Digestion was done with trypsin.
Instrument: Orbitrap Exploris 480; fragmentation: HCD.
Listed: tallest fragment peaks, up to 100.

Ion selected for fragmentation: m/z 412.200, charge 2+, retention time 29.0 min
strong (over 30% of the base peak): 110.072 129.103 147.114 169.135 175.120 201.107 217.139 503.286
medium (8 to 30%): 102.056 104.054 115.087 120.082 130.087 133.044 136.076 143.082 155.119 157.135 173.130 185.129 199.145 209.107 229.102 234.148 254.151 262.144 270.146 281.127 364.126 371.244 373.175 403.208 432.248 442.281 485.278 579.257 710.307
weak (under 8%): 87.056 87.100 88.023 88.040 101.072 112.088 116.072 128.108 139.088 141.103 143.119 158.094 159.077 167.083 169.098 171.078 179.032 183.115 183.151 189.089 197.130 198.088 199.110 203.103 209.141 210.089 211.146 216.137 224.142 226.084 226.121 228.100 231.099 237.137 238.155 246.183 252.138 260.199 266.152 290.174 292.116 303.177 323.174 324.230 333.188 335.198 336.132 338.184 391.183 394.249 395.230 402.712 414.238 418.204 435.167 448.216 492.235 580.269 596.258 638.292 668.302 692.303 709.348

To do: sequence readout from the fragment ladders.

The precursor ion (m/z 412.200, charge 2+) has a neutral mass of 822.385 Da.

From a start of water plus a proton (19.018), the y ions read from the C-terminal end:
y1 147.114: +128.096 = K
y2 262.144: +115.030 = D
y3 391.183: +129.039 = E
y4 492.235: +101.052 = T
y5 579.257: +87.022 = S
y6 710.307: +131.050 = M
MH+ exceeds the last y ion by 113.09, corresponding to L/I

For the matched peptide, IMSTEDK, the calculated mass is 822.379 Da. The masses do not tell L from I, so that choice is not read from the ladders.

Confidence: confident, 99%
Marked peaks: 129.10 y1-H2O, 147.11 y1, 217.14 a2, 579.26 y5, 130.09 y1-NH3, 710.31 y6, 262.14 y2, 281.13 y5-H2O++, 104.05 immonium M, 102.06 immonium E, 373.18 y3-H2O, 391.18 y3, 492.24 y4, 692.30 y6-H2O, 88.04 immonium D